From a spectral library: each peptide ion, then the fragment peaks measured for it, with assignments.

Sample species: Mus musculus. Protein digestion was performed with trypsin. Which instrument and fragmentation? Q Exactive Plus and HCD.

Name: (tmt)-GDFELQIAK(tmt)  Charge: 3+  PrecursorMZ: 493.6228
101.071 (12) Imm-Q
102.055 (11) Imm-E
110.071 (4)
120.080 (15) Imm-F
136.075 (3)
157.132 (3)
173.149 (3)
175.118 (2)
175.155 (2)
176.159 (5)
186.152 (2)
188.159 (3)
196.143 (5)
197.127 (10)
213.086 (2)
214.154 (4) internal LQ-CO
218.133 (4)
224.138 (2)
225.122 (2)
229.137 (2)
229.165 (2)
230.169 (43) intact tag
242.149 (8) internal LQ
245.180 (3)
246.163 (2)
248.179 (5)
287.190 (4) b_1
299.677 (2)
302.237 (5)
330.232 (2)
335.724 (5)
362.133 (6)
362.221 (5)
375.271 (3)
376.274 (51) y_1
386.257 (3)
394.234 (2)
395.210 (7)
402.216 (37) b_2
426.225 (2)
440.221 (5)
446.307 (3)
447.310 (91) y_2
456.797 (4)
501.285 (5)
505.315 (2)
518.312 (3)
521.290 (7) a_3
549.284 (30) b_3
560.394 (36) y_3
570.305 (6)
650.331 (28) a_4
660.317 (2) b_4-H2O
671.425 (11) y_4-NH3
677.323 (4)
678.326 (100) b_4
688.451 (6) y_4
694.357 (2)
745.403 (2)
763.413 (7) a_5
791.409 (16) b_5
808.435 (5)
891.472 (3) a_6
919.467 (11) b_6
Match probability: 0.99

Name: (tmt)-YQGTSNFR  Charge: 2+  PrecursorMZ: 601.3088
107.967 (13)
110.071 (15)
112.087 (6) Imm-R-NH3
116.071 (5)
120.081 (26) Imm-F
136.075 (17) Imm-Y
156.123 (4)
158.092 (21) y_1-NH3
173.149 (6)
175.118 (42) y_1
175.156 (5)
176.159 (9)
186.153 (5)
188.159 (9)
190.097 (6)
230.169 (100) intact tag
246.156 (6)
248.180 (21)
262.659 (7)
305.160 (8) y_2-NH3
311.168 (5)
320.174 (7)
322.187 (5) y_2
344.212 (7)
365.237 (13) a_1
376.275 (12)
386.259 (9)
393.232 (14) b_1
415.249 (8)
429.302 (4)
501.322 (7)
507.356 (5)
514.317 (5)
521.290 (13) b_2
541.306 (6)
560.279 (8)
568.382 (36)
568.715 (42)
569.049 (20)
574.385 (19)
574.719 (18)
575.053 (8)
575.374 (5)
578.312 (8) b_3
582.364 (6)
583.382 (5)
592.802 (7) parent-NH3^2
651.364 (5) a_4
679.359 (6) b_4
681.329 (10) y_6
748.379 (5) b_5-H2O
766.388 (9) b_5
773.504 (10)
774.005 (13)
783.010 (5)
792.362 (4) y_7-NH3
809.388 (7) y_7
880.436 (18) b_6
972.447 (7)
1027.486 (4)
1043.482 (11)
1044.487 (17)
1044.628 (6)
1046.495 (27)
Match probability: 0.99

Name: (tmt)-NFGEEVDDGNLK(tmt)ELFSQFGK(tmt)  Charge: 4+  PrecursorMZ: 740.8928
101.071 (5) Imm-Q
102.055 (14) Imm-E
120.081 (70) Imm-F
136.075 (13)
175.118 (5)
181.060 (5)
183.112 (5)
185.164 (6)
201.123 (5)
213.159 (5)
215.102 (6) internal VD
216.097 (13) internal SQ
230.169 (64) intact tag
231.060 (6) internal DD
231.112 (5)
232.140 (32)
313.243 (7)
344.212 (17) b_1
345.709 (7)
376.275 (26) y_1
403.697 (6)
411.749 (25)
420.754 (18)
433.296 (100) y_2
444.219 (18)
470.288 (22)
479.293 (8)
487.306 (13) internal K(tmt)E
491.279 (11) b_2
527.374 (5)
535.835 (7)
548.301 (14) b_3
557.303 (9)
580.364 (61) y_3
600.390 (11) internal LK(tmt)E
649.349 (5) a_4
656.416 (8)
658.349 (13)
677.343 (30) b_4
691.395 (9) y_4-NH3
708.422 (8) y_4
757.462 (5)
771.454 (10) y_9^2
778.383 (7)
795.453 (15) y_5
806.385 (54) b_5
821.413 (9)
840.498 (15)
858.510 (13)
888.958 (11) b_12^2
905.451 (11) b_6
908.442 (13)
939.567 (8)
942.521 (6) y_6
944.969 (6) b_13-NH3^2
953.479 (24) b_13^2
957.578 (16)
1001.506 (6) b_14-NH3^2
1010.020 (10) b_14^2
1020.476 (10) b_7
1037.485 (12)
1070.661 (8)
1135.503 (8) b_8
1136.551 (7)
Match probability: 0.99